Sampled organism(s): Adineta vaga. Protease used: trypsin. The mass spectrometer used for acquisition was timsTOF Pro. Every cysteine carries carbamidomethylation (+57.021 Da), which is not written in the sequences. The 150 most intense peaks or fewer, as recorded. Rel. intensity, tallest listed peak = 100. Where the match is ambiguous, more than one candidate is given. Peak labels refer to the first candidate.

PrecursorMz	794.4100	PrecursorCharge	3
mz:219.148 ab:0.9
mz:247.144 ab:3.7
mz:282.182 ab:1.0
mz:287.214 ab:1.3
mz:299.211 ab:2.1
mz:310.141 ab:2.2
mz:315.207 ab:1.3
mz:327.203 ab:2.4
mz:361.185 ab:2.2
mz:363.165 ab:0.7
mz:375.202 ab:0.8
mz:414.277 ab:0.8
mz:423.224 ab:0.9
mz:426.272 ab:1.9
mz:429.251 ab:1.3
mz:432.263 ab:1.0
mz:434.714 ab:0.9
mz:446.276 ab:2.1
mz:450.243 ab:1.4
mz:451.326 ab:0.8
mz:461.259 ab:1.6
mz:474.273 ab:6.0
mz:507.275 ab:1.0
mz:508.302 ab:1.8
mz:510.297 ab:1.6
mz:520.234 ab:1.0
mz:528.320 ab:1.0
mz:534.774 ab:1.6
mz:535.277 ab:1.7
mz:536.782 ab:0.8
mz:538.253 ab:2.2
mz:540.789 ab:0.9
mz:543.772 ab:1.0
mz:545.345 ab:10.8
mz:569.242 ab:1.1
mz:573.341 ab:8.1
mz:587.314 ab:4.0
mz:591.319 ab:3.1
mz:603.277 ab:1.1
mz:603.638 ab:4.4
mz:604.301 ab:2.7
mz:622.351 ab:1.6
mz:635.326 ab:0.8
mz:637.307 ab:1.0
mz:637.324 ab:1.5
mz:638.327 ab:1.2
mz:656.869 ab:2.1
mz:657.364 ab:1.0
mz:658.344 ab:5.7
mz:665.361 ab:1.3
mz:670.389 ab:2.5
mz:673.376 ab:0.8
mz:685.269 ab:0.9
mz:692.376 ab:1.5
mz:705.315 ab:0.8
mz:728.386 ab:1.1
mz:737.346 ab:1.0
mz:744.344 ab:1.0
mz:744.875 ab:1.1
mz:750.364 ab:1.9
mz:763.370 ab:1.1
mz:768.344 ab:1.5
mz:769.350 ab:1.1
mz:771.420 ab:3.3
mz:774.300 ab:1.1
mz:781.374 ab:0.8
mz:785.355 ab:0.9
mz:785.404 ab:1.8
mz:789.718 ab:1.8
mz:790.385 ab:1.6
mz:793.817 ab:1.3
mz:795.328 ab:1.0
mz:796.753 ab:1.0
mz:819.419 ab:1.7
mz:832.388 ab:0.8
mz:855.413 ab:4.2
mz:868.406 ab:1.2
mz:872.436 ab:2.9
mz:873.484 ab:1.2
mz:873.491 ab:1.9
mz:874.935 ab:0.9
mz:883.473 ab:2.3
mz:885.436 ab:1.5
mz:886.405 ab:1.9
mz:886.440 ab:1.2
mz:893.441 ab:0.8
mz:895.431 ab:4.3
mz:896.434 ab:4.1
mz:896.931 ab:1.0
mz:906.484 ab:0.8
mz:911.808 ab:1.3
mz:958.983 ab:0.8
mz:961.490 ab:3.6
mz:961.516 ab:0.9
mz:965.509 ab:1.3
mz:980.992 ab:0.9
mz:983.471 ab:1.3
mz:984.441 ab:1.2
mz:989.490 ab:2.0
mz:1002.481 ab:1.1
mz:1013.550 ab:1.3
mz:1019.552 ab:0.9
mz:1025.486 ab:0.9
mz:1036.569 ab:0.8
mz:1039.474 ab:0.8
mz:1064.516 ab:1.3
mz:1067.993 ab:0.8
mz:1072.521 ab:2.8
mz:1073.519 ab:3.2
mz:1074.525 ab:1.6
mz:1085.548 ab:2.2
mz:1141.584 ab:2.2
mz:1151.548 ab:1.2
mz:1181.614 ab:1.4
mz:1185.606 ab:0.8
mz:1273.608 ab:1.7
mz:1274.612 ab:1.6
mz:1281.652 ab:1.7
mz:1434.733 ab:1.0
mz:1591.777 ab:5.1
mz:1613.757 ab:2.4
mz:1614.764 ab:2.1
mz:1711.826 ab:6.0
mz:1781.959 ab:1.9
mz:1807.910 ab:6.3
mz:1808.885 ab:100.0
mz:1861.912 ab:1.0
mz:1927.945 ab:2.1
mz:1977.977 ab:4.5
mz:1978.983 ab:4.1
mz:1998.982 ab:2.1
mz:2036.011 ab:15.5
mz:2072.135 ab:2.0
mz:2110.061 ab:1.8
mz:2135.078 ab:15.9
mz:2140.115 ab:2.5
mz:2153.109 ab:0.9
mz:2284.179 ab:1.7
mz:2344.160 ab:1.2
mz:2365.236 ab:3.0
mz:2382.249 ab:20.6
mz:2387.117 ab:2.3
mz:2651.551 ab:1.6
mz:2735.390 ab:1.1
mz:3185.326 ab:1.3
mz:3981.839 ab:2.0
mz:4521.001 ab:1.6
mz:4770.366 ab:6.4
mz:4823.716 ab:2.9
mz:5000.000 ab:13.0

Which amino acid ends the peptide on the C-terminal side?
Arginine, R.

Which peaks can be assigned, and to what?
mz,ion
219.148,a2+
247.144,b2+
310.141,int. PPD
327.203,int. VGGL
361.185,int. FVGG
423.224,int. LPPD
450.243,y3+
507.275,y8++
538.253,int. PPDID
545.345,a6+
573.341,b6+
587.314,y4+
658.344,y5+
670.389,b7+
750.364,y12++
771.420,y6+
961.490,y16++
980.992,y17-H2O++
1013.550,y8+
1141.584,y20++
1711.826,y14+
1808.885,y15+
2036.011,y18+
2135.078,y19+

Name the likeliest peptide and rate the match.
VFVGGLPPDIDEEEIIAHFQR, 99%

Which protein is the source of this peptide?
RRM domain-containing protein (EDS130_LOCUS26674, A0A814Y8U0, Adineta ricciae), residues 445 to 465 (shared; other genes: 14).

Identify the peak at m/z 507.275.
m/z 507.275 corresponds to y8++, i.e. the last 8 residues (EIIAHFQR), charge 2+.

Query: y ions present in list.
y3, y4, y5, y6, y8, y12, y14, y15, y16, y18, y19 and y20.

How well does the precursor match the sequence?
Calculated m/z 794.4094 implies an error of +0.8 ppm.